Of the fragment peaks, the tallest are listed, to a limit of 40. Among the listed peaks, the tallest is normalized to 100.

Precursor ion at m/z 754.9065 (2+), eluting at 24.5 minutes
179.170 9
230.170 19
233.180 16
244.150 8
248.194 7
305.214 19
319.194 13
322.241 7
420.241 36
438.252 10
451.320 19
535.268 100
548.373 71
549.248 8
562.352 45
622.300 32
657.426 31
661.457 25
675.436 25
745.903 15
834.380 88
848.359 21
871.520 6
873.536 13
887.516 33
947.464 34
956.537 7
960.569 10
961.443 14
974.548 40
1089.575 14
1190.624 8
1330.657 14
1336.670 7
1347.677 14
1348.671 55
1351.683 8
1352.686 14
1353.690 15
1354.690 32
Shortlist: unidentified
Precursor neutral mass: 1507.798 Da

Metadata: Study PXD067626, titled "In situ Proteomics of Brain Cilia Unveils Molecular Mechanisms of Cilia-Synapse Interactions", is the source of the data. The origin of the sample is Mus musculus. The digestion used trypsin. MS/MS fragmentation: HCD.